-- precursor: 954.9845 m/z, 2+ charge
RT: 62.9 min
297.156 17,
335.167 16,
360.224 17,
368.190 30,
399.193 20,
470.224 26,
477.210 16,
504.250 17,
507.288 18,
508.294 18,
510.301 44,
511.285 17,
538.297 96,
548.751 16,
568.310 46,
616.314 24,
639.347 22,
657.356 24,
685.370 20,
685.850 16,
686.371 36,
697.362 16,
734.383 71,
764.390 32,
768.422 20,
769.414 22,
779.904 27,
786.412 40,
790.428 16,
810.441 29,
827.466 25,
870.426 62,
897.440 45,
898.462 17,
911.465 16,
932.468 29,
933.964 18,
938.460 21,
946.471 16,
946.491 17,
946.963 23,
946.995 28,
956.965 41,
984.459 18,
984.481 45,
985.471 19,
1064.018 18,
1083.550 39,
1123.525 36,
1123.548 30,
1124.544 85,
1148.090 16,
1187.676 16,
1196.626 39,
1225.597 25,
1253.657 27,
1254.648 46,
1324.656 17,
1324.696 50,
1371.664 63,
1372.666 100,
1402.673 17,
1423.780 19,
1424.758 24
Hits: {"(+57.02)-LPNGVFTPDFQEFVNK": "less likely, 35%"}
Measured neutral mass: 1907.954 Da
Annotation:
mz,ion
1372.666,y11 isotope
538.297,b5
1371.664,y11
510.301,a5
786.412,b7
764.390,y6
1123.548,y9
685.370,b6
507.288,y4
1402.673,b12
360.224,y3
911.465,y7
946.471,precursor-NH3++

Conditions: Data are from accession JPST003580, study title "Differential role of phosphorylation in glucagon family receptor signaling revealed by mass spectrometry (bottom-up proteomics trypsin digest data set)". Organism(s): Homo sapiens. Conditions of this sample: strain: FreeStyle 293-F; material: cells; treatment: vehicle (DMSO); time: 10 min. Digestion of the proteins employed trypsin.